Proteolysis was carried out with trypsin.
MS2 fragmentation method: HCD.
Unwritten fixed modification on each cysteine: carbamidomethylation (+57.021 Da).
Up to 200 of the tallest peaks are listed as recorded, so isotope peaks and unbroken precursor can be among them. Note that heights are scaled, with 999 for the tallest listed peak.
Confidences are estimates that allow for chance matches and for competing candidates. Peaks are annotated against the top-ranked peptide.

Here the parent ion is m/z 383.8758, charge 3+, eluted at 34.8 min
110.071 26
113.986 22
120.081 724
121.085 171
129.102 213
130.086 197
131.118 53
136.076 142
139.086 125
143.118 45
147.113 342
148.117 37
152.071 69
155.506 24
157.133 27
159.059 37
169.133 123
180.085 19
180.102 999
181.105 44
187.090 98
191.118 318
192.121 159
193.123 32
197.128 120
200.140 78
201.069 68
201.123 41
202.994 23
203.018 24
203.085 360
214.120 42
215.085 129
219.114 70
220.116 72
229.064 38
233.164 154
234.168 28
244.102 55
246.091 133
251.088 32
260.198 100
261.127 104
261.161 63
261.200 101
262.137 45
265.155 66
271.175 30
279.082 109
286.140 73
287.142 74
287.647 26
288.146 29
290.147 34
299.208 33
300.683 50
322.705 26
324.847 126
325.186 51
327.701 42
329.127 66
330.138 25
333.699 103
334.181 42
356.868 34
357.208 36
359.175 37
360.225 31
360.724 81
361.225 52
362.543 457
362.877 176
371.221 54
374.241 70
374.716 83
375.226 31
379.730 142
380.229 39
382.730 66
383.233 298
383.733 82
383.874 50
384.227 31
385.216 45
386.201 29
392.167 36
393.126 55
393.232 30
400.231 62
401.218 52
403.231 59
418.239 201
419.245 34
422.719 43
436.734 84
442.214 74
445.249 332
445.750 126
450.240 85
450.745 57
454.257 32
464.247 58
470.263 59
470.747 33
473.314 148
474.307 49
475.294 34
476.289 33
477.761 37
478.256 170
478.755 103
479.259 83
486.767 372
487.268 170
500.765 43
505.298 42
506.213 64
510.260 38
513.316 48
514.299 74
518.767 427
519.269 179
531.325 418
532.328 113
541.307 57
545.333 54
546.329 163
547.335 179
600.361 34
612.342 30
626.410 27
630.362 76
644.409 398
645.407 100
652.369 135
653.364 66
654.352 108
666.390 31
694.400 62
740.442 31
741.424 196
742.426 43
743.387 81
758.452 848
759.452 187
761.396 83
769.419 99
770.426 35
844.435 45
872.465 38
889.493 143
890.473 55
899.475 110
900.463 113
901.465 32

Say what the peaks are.
147.113 y1 +K | 262.137 y2 +D | 418.239 y3 +R | 531.325 y4 +L | 644.409 y5 +L | 322.705 y5²⁺ | 758.452 y6 +N | 379.730 y6²⁺ | 889.493 y7 +M | 445.249 y7²⁺ | 518.767 y8²⁺ +M(ox) | 261.127 b2 +LM(ox) | 392.167 b3 +M | 506.213 b4 +N | 129.102 y1-H2O | 130.086 y1-NH3 | 400.231 y3-H2O | 401.218 y3-NH3 | 513.316 y4-H2O | 514.299 y4-NH3 | 740.442 y6-H2O | 741.424 y6-NH3 | 872.465 y7-NH3 | 436.734 y7-NH3²⁺ | 486.767 y8-CH4SO²⁺ | 197.128 b2-CH4SO | 442.214 b4-CH4SO | 362.543 prec-CH4SO³⁺ | 383.874 prec³⁺ | 359.175 int(MNL) | 385.216 int(LRD) | 393.126 int(M(ox)MN) | 148.117 y1 isotope | 362.877 prec-CH4SO³⁺ isotope | 380.229 y6²⁺ isotope | 419.245 y3 isotope | 445.750 y7²⁺ isotope | 487.268 y8-CH4SO²⁺ isotope | 519.269 y8²⁺ isotope | 532.328 y4 isotope | 645.407 y5 isotope | 742.426 y6-NH3 isotope | 759.452 y6 isotope

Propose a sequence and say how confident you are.
1. LM(ox)MNLLRDK - 99%

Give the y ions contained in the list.
y1, y2, y3, y4, y5, y6, y7 and y8.

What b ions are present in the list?
b2, b3 and b4.